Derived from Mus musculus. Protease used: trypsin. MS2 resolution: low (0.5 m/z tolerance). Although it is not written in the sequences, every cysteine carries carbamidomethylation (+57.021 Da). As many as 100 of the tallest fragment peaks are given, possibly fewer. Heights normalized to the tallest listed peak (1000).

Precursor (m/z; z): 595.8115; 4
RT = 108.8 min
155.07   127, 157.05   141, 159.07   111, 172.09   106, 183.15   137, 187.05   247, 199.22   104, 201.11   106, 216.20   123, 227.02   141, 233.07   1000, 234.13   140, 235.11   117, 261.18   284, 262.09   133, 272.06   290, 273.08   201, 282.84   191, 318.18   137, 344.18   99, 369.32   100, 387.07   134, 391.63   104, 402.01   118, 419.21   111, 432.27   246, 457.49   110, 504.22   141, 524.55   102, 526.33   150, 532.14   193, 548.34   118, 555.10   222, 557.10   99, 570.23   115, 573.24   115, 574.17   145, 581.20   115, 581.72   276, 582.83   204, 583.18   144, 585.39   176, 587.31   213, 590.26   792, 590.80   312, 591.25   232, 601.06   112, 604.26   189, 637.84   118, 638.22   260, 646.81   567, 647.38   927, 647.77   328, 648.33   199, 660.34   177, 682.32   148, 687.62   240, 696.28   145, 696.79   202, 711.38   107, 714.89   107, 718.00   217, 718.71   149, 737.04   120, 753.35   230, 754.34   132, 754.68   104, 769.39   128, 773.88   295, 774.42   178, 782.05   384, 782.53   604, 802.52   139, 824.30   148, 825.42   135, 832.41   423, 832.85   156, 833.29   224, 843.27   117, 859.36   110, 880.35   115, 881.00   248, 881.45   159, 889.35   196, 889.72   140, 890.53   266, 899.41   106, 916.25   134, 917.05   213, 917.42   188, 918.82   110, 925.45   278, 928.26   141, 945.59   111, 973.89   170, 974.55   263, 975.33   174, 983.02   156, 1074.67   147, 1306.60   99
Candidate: IFGVDANTGNVLAYERLDREK 99%
PTMs: none
Chemical formula: C104H166N30O34
Error: -0.6 ppm
Share of listed intensity explained: 25%
Cleavages seen: 13 of 20
Protein's organism: Mus musculus
Neutral mass: 2379.217 Da
Order not fixed by the main ion series: I1-F2, V4-D5, N10-V11, A13-Y14, E15-R16, R19-K21
Peak labels: {"233.07": "a(2)", "261.18": "b(2)", "318.18": "b(3)", "432.27": "y(3)", "532.14": "b(5)", "590.26": "y(9) 2+", "646.81": "y(10) 2+", "660.34": "y(5)", "718.71": "b(14) 2+", "753.35": "y(12) 2+", "782.05": "y(13) 2+", "832.41": "y(14) 2+", "889.72": "y(15) 2+", "917.42": "b(17) 2+", "945.59": "y(7)"}